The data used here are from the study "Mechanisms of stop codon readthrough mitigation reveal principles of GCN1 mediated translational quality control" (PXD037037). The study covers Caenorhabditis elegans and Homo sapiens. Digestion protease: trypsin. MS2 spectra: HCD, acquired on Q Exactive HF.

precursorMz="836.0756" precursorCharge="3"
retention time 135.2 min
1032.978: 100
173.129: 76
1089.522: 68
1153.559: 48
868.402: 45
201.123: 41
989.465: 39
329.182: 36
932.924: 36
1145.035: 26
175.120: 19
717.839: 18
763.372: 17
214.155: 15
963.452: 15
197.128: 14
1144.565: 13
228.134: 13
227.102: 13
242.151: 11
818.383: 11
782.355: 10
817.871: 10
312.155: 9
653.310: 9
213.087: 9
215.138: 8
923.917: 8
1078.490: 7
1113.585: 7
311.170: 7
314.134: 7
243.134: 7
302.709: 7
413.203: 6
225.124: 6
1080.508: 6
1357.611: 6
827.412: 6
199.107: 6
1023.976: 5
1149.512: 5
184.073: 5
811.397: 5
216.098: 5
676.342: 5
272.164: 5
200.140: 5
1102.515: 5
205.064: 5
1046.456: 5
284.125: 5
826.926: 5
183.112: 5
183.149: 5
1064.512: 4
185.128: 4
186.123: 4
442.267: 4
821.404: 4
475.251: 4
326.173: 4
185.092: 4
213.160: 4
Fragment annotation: 1032.978 -> y18++; 173.129 -> a2; 1089.522 -> y19++; 1153.559 -> y20++; 868.402 -> y15++; 201.123 -> b2; 989.465 -> y17++; 329.182 -> b3; 932.924 -> y16++; 1145.035 -> y20-NH3++; 175.120 -> y1; 717.839 -> y12++; 763.372 -> b14-H2O++; 214.155 -> internal QL-CO; 963.452 -> y8; 1144.565 -> y20-H2O++; 228.134 -> internal VQ; 242.151 -> internal QL; 782.355 -> y13++; 817.871 -> y14++; 312.155 -> b3-NH3; 653.310 -> y11++; 215.138 -> internal LE-CO; 923.917 -> y16-H2O++; 1078.490 -> y9; 311.170 -> b3-H2O; 243.134 -> internal LE; 225.124 -> internal LE-H2O; 1080.508 -> y19-H2O++; 1023.976 -> y18-H2O++; 1149.512 -> y10; 676.342 -> y5; 200.140 -> internal VQ-CO; 183.112 -> b2-H2O; 442.267 -> b4; 213.160 -> internal LV
Call: TVQLSLETAEERADSAEQ(deam)C(cam)LVR
How sure: fairly high, 95%
Mass error: +1.3 ppm
Share of listed intensity explained: 82%
Bonds covered: 15 of 21
Protein: Myosin-2 (myo-2, P12845)
Position in protein: 1914-1935
Organism: Caenorhabditis elegans